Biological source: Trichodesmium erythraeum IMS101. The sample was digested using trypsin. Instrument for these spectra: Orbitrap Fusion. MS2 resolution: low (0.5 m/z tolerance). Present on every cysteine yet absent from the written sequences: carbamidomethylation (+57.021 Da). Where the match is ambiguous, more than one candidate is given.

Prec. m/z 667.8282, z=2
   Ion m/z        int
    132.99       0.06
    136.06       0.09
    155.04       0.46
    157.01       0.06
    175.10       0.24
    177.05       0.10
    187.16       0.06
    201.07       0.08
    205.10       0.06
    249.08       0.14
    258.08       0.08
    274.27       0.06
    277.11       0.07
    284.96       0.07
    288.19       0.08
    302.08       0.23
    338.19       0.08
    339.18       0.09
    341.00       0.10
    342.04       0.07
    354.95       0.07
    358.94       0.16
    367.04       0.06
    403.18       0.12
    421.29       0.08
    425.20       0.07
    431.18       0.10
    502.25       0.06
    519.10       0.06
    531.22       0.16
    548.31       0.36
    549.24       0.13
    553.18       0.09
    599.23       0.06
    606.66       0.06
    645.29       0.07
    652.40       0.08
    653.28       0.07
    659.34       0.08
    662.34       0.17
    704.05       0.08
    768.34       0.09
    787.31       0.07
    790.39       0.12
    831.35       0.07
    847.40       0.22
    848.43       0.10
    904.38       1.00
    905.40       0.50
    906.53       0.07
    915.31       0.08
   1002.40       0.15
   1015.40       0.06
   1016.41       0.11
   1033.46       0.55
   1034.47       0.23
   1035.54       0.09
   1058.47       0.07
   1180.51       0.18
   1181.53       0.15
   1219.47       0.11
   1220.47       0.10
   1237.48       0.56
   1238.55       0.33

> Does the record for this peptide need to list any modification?
No modification to report.

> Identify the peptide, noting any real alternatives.
PGFEGGQNPLYR (99%)

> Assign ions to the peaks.
904.38 y8
1237.48 y11
1033.46 y9
905.40 y8 isotope
155.04 b2
548.31 y4
1238.55 y11 isotope
175.10 y1
302.08 b3
1034.47 y9 isotope
847.40 y7
1180.51 y10
662.34 y5
531.22 y4-NH3
1181.53 y10 isotope
549.24 y4 isotope
790.39 y6
403.18 a4
1219.47 y11-H2O
1016.41 y9-NH3
431.18 b4
848.43 y7 isotope
1220.47 y11-H2O isotope
136.06 imm(Y)
338.19 y2
787.31 b8
157.01 y1-H2O
1015.40 y9-H2O

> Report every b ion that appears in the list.
b2, b3, b4 and b8.